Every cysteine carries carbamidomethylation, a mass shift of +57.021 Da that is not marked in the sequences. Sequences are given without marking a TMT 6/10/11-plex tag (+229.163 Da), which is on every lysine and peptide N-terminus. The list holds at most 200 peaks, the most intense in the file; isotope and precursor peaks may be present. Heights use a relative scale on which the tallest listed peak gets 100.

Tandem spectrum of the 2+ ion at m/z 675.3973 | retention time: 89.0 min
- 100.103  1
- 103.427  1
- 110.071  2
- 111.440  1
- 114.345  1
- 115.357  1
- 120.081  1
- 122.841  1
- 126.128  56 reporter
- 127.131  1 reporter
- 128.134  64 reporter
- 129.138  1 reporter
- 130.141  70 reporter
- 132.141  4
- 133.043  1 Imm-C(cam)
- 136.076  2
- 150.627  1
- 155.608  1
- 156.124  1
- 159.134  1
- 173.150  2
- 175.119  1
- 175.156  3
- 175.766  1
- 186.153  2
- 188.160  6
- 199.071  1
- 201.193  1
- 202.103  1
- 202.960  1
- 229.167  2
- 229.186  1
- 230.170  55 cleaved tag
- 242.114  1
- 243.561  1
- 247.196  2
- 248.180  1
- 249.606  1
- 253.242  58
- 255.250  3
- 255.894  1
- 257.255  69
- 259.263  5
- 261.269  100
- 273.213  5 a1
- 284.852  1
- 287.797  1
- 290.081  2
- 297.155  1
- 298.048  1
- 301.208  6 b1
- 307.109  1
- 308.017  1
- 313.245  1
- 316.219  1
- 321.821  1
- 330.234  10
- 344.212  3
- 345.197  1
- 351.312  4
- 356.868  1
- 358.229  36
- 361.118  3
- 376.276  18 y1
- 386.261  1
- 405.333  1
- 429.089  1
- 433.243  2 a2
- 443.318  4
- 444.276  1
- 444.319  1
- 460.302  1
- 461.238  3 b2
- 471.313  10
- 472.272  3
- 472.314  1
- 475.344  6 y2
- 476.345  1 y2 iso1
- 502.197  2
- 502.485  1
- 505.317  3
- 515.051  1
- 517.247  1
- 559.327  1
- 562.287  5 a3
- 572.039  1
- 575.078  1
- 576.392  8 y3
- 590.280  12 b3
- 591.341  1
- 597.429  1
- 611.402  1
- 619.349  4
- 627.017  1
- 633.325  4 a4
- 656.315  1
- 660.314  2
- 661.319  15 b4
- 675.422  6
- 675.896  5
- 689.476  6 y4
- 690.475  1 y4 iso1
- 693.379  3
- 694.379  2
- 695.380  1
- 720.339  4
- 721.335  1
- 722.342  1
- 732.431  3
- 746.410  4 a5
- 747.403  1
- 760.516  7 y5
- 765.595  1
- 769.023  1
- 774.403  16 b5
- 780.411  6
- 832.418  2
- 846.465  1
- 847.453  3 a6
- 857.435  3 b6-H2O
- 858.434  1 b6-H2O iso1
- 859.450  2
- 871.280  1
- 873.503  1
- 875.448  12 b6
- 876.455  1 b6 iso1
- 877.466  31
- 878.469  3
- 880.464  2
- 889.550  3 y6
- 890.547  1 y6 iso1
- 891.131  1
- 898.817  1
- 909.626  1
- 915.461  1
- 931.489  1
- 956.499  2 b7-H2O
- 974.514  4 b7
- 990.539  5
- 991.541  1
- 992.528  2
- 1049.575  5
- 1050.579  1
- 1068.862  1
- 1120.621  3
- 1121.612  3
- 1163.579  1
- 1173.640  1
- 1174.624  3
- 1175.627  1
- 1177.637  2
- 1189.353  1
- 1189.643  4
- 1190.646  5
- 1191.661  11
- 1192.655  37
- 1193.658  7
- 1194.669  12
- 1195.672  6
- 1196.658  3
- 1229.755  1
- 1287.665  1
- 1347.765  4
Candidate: ACEALTVK
Match confidence: very high
Formula: C53[13C]8H106N12[15N]2O17S
Calculated mass: 1348.7790 Da
Precursor mass error: +0.8 ppm
Share of listed intensity explained: 40%
Source protein: FHA domain-containing protein (MGAL_10B009428, A0A8B6FS94)

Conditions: Sample from Mytilus galloprovincialis. Conditions of this sample: run type: fraction series; material: gills; mixed conditions: control, solvent control (acetone) and TDCPP 10 µg/L at 7 and 28 days; extract: high pH reversed-phase peptide fraction; fraction: fraction 5. Digest: trypsin. Acquired on LTQ Orbitrap Elite.